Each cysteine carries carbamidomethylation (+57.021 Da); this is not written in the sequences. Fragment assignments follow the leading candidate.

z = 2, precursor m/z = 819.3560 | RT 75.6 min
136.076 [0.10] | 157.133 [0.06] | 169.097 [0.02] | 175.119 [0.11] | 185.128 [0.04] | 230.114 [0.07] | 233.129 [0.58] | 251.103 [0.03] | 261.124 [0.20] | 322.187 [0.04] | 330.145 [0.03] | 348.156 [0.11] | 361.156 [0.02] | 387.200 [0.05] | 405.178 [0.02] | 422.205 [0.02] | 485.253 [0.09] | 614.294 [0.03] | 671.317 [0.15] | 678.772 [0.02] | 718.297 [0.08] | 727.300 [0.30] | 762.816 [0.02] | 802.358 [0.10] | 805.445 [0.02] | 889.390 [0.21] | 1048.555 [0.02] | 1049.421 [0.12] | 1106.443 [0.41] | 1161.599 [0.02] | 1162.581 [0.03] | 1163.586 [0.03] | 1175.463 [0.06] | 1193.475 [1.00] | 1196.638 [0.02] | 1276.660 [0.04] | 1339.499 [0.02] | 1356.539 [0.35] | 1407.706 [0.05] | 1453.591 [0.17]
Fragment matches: y1 = 175.119; y2 = 322.187; y3 = 485.253; y4 = 614.294; y5 = 671.317; y6 = 802.358; y7 = 889.390; y8 = 1049.421; y9 = 1106.443; y10 = 1193.475; y11 = 1356.539; y11++ = 678.772; y12 = 1453.591; y12++ = 727.300; y13++ = 762.816; b2 = 185.128; y10-H2O = 1175.463; y12-H2O++ = 718.297; a2 = 157.133; internal-AP = 169.097; internal-PY-CO = 233.129; internal-YS = 251.103; internal-PY = 261.124; internal-PYS-H2O = 330.145; internal-PYS = 348.156; internal-PYSG = 405.178; Y immonium = 136.076
Candidate peptides:
1. LAPYSGCSMGEYFR [99%]
Matched intensity: 92%
Source protein: ATP synthase F(1) complex subunit alpha, mitochondrial (ATP5F1A, P25705)
Protein positions: 288-301

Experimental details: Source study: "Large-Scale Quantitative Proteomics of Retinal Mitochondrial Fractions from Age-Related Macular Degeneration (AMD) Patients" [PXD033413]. Taxonomy: Homo sapiens. RPE pellets freeze/thawed, differential centrifugation to organelle-enriched fraction; surfactant cocktail extraction, precipitation, on-pellet tryptic digestion; nano-LC (65 cm C18, 180 min) Orbitrap Fusion Lumos DDA, HCD, 240k MS1 (IonStar label-free). Recorded for this sample: material: retinal pigment epithelium, organelle-enriched fraction; clinical group: no AMD (Minnesota Grading System stage 1). Proteins were cut into peptides with trypsin. Mass spectrometer used: Orbitrap Fusion Lumos.